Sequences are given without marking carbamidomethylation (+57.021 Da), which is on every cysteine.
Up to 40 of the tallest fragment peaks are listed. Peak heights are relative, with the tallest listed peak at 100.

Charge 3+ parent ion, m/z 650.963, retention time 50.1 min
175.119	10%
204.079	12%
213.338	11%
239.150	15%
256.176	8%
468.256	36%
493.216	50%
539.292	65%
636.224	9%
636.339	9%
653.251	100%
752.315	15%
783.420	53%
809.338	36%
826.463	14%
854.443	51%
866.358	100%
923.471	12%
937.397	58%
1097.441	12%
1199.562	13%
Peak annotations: 175.119 (y1); 493.216 (y4); 653.251 (y5); 752.315 (y6); 809.338 (y7); 866.358 (y8); 937.397 (y9); 1097.441 (y10); 256.176 (b2); 468.256 (b4); 539.292 (b5); 636.339 (b6); 783.420 (b7); 854.443 (b8); 1199.562 (b12); 636.224 (y5-NH3); 239.150 (b2-NH3)
Proposed sequence: VRPDAPFACAGGVCGTCR (very strong)
PTMs: only the fixed ones
Elemental formula: C79H127N27O25S3
Monoisotopic mass: 1949.8659 Da
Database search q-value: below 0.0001
Neutral mass: 1949.867 Da

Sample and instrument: The sample was sourced from Microbacterium sp. Conditions of this sample: strain: Viu2A. The peptides result from digestion with trypsin. Which instrument? Q Exactive HF.